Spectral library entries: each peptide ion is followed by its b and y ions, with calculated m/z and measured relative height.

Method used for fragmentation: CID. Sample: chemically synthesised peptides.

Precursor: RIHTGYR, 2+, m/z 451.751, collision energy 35
    175.119;600 <y1>
    270.192;84 <b2>
    283.164;78 <b5^2+>
    338.182;113 <y2>
    364.696;217 <b6^2+>
    373.701;159 <y6^2+>
    395.204;238 <y3>
    407.251;308 <b3>
    496.251;238 <y4>
    508.299;69 <b4>
    565.320;177 <b5>
    633.310;440 <y5>
    728.384;999 <b6>
    746.394;665 <y6>

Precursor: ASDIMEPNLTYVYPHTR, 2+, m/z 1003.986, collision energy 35
    387.187;22 <b4>
    413.226;13 <y3>
    510.278;458 <y4>
    518.228;36 <b5>
    575.306;1 <y9^2+>
    632.328;4 <y10^2+>
    647.271;120 <b6>
    673.342;423 <y5>
    680.854;75 <y11^2+>
    744.323;9 <b7>
    745.375;37 <y12^2+>
    772.410;154 <y6>
    810.896;61 <y13^2+>
    858.366;45 <b8>
    867.438;90 <y14^2+>
    916.930;9 <b16^2+>
    924.951;19 <y15^2+>
    935.473;181 <y7>
    968.467;20 <y16^2+>
    971.450;76 <b9>
    1036.521;186 <y8>
    1072.498;63 <b10>
    1149.605;37 <y9>
    1235.561;36 <b11>
    1263.648;32 <y10>
    1334.630;150 <b12>
    1360.701;999 <y11>
    1489.743;151 <y12>
    1497.693;170 <b13>
    1594.746;6 <b14>
    1620.784;74 <y13>
    1731.805;18 <b15>
    1733.868;8 <y14>
    1832.852;14 <b16>

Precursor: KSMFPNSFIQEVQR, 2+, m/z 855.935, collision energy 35
    303.178;19 <y2>
    347.175;10 <b3>
    402.246;67 <y3>
    460.253;4 <y7^2+>
    470.223;3 <b8^2+>
    494.243;112 <b4>
    503.769;1 <y8^2+>
    531.289;64 <y4>
    591.296;10 <b5>
    609.317;150 <y10^2+>
    655.316;5 <b11^2+>
    659.347;131 <y5>
    682.852;113 <y11^2+>
    704.850;7 <b12^2+>
    705.339;19 <b6>
    748.372;12 <y12^2+>
    768.879;4 <b13^2+>
    772.431;113 <y6>
    791.888;59 <y13^2+>
    792.371;59 <b7>
    919.500;100 <y7>
    939.439;26 <b8>
    1006.532;166 <y8>
    1052.523;45 <b9>
    1120.575;65 <y9>
    1180.582;20 <b10>
    1217.627;999 <y10>
    1309.625;35 <b11>
    1364.696;124 <y11>
    1408.693;20 <b12>
    1495.736;48 <y12>
    1536.752;24 <b13>
    1582.768;75 <y13>

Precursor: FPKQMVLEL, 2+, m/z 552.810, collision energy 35
    245.128;32 <b2>
    251.145;4 <b4^2+>
    261.145;40 <y2>
    316.665;2 <b5^2+>
    366.199;13 <b6^2+>
    373.223;26 <b3>
    374.229;52 <y3>
    422.741;63 <b7^2+>
    430.749;63 <y7^2+>
    473.297;305 <y4>
    479.276;140 <y8^2+>
    487.262;999 <b8^2+>
    501.282;19 <b4>
    604.337;7 <y5>
    632.323;31 <b5>
    731.391;169 <b6>
    732.396;107 <y6>
    844.475;306 <b7>
    860.491;106 <y7>
    957.544;19 <y8>
    973.518;180 <b8>

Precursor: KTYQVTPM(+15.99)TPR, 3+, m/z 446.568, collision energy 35
    175.119;17 <y1>
    187.113;8 <y3^2+>
    197.110;2 <b3^2+>
    230.150;9 <b2>
    261.140;9 <b4^2+>
    272.172;9 <y2>
    309.157;654 <y5^2+>
    310.674;52 <b5^2+>
    359.681;196 <y6^2+>
    361.198;999 <b6^2+>
    373.219;41 <y3>
    393.213;9 <b3>
    409.215;33 <y7^2+>
    409.724;33 <b7^2+>
    473.245;6 <y8^2+>
    483.242;21 <b8^2+>
    520.255;27 <y4>
    521.272;73 <b4>
    533.766;5 <b9^2+>
    554.776;19 <y9^2+>
    605.300;12 <y10^2+>
    617.308;691 <y5>
    620.340;195 <b5>
    718.355;60 <y6>
    721.388;230 <b6>
    817.424;3 <y7>
    818.441;1 <b7>

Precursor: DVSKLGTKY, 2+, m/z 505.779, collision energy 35
    182.081;103 <y1>
    215.103;234 <b2>
    272.160;2 <b5^2+>
    291.168;2 <y5^2+>
    302.135;41 <b3>
    310.176;68 <y2>
    351.195;5 <b7^2+>
    355.216;26 <y6^2+>
    398.732;471 <y7^2+>
    411.224;35 <y3>
    415.243;60 <b8^2+>
    430.230;86 <b4>
    448.266;336 <y8^2+>
    468.245;259 <y4>
    543.314;101 <b5>
    581.329;323 <y5>
    600.335;38 <b6>
    701.383;86 <b7>
    709.424;139 <y6>
    796.456;999 <y7>
    829.478;247 <b8>
    895.525;1 <y8>

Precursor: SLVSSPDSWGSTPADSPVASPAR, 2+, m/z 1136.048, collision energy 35
    343.209;60 <y3>
    387.224;29 <b4>
    430.241;110 <y4>
    474.256;13 <b5>
    501.278;83 <y5>
    534.278;3 <y11^2+>
    571.309;4 <b6>
    584.801;5 <y12^2+>
    600.346;10 <y6>
    628.318;6 <y13^2+>
    686.336;27 <b7>
    697.399;250 <y7>
    749.868;5 <y15^2+>
    773.368;32 <b8>
    784.431;353 <y8>
    793.384;13 <y16^2+>
    899.424;438 <y18^2+>
    899.458;438 <y9>
    942.940;113 <y19^2+>
    959.447;115 <b9>
    970.495;30 <y10>
    986.456;298 <y20^2+>
    1016.468;39 <b10>
    1035.990;183 <y21^2+>
    1067.548;999 <y11>
    1092.532;177 <y22^2+>
    1103.500;59 <b11>
    1168.596;368 <y12>
    1204.548;148 <b12>
    1255.628;138 <y13>
    1301.601;6 <b13>
    1312.649;466 <y14>
    1372.638;18 <b14>
    1487.665;145 <b15>
    1498.729;71 <y15>
    1574.697;67 <b16>
    1585.760;68 <y16>
    1671.750;8 <b17>
    1700.787;14 <y17>
    1770.818;56 <b18>
    1797.840;125 <y18>
    1841.855;86 <b19>
    1884.872;21 <y19>
    1928.887;55 <b20>
    1971.904;10 <y20>

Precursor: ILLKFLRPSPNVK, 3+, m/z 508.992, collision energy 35
    147.113;3 <y1>
    227.175;59 <b2>
    229.142;1 <y4^2+>
    246.181;4 <y2>
    308.215;1 <b5^2+>
    321.184;2 <y6^2+>
    340.259;8 <b3>
    360.224;1 <y3>
    364.757;2 <b6^2+>
    399.235;8 <y7^2+>
    442.808;43 <b7^2+>
    455.777;15 <y8^2+>
    457.277;8 <y4>
    468.354;3 <b4>
    529.311;189 <y9^2+>
    534.850;4 <b9^2+>
    544.309;1 <y5>
    593.359;159 <y10^2+>
    615.423;7 <b5>
    640.398;63 <b11^2+>
    641.362;81 <y6>
    649.901;999 <y11^2+>
    689.932;36 <b12^2+>
    706.443;103 <y12^2+>
    728.507;4 <b6>
    797.463;2 <y7>
    884.608;4 <b7>
    910.547;3 <y8>
    981.661;1 <b8>
    1057.615;9 <y9>
    1068.693;1 <b9>
    1165.746;1 <b10>
    1185.710;1 <y10>
    1279.788;1 <b11>

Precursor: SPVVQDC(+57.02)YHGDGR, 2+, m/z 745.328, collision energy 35
    232.140;421 <y2>
    284.160;324 <b3>
    347.167;390 <y3>
    383.229;221 <b4>
    404.189;455 <y4>
    432.674;32 <y7^2+>
    490.188;103 <y8^2+>
    511.287;110 <b5>
    541.248;623 <y5>
    554.217;274 <y9^2+>
    572.248;104 <b10^2+>
    603.751;629 <y10^2+>
    626.314;322 <b6>
    629.761;137 <b11^2+>
    653.286;382 <y11^2+>
    658.272;268 <b12^2+>
    704.311;432 <y6>
    786.345;102 <b7>
    864.342;830 <y7>
    949.408;112 <b8>
    979.369;958 <y8>
    1086.467;612 <b9>
    1107.427;999 <y9>
    1143.489;153 <b10>
    1206.496;428 <y10>
    1258.516;724 <b11>
    1305.564;135 <y11>
    1315.537;166 <b12>

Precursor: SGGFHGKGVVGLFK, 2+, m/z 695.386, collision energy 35
    202.082;13 <b3>
    294.181;524 <y2>
    336.167;75 <b7^2+>
    349.151;30 <b4>
    360.226;3 <y7^2+>
    407.265;87 <y3>
    414.212;38 <b9^2+>
    424.274;56 <y8^2+>
    463.746;72 <b10^2+>
    464.287;471 <y4>
    486.210;558 <b5>
    492.257;64 <b11^2+>
    521.314;999 <y10^2+>
    543.231;291 <b6>
    548.799;306 <b12^2+>
    563.355;332 <y5>
    594.848;269 <y11^2+>
    622.333;834 <b13^2+>
    623.359;347 <y12^2+>
    651.870;230 <y13^2+>
    662.424;136 <y6>
    671.326;450 <b7>
    719.445;483 <y7>
    728.347;86 <b8>
    827.416;400 <b9>
    847.540;489 <y8>
    904.561;976 <y9>
    926.484;559 <b10>
    983.506;335 <b11>
    1041.620;313 <y10>
    1096.590;868 <b12>
    1188.689;18 <y11>
    1243.658;318 <b13>
    1245.710;179 <y12>

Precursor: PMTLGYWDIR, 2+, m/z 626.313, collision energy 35
    175.119;5 <y1>
    229.101;152 <b2>
    288.203;747 <y2>
    330.148;256 <b3>
    403.230;111 <y3>
    443.232;167 <b4>
    500.254;72 <b5>
    512.267;88 <y8^2+>
    577.787;107 <y9^2+>
    589.309;331 <y4>
    663.317;122 <b6>
    752.373;269 <y5>
    809.394;999 <y6>
    849.396;40 <b7>
    922.478;380 <y7>
    964.423;742 <b8>
    1023.526;839 <y8>
    1077.507;42 <b9>
    1154.566;86 <y9>

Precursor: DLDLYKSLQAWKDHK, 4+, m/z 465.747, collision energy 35
    147.113;11 <y1>
    176.436;1 <y4^3+>
    200.103;3 <y3^2+>
    229.118;77 <b2>
    238.462;1 <y5^3+>
    262.142;6 <y6^3+>
    264.150;2 <y4^2+>
    284.172;43 <y2>
    342.522;5 <y8^3+>
    344.145;19 <b3>
    357.190;18 <y5^2+>
    371.533;5 <y9^3+>
    374.697;11 <b6^2+>
    399.199;17 <y3>
    414.231;25 <y10^3+>
    418.213;29 <b7^2+>
    456.738;235 <y7^2+>
    457.229;235 <b4>
    468.586;3 <y11^3+>
    474.755;3 <b8^2+>
    487.929;6 <b12^3+>
    506.281;106 <y12^3+>
    513.280;15 <y8^2+>
    526.272;53 <b13^3+>
    527.294;11 <y4>
    538.785;637 <b9^2+>
    544.623;999 <y13^3+>
    556.796;49 <y9^2+>
    571.958;37 <b14^3+>
    574.303;7 <b10^2+>
    582.318;49 <y14^3+>
    620.293;22 <b5>
    620.844;22 <y10^2+>
    667.343;2 <b11^2+>
    702.375;11 <y11^2+>
    713.373;5 <y5>
    731.390;6 <b12^2+>
    748.388;2 <b6>
    784.410;8 <y6>
    816.431;3 <y13^2+>
    835.420;1 <b7>
    857.433;1 <b14^2+>
    912.469;1 <y7>
    948.504;1 <b8>
    1025.553;1 <y8>
    1076.562;1 <b9>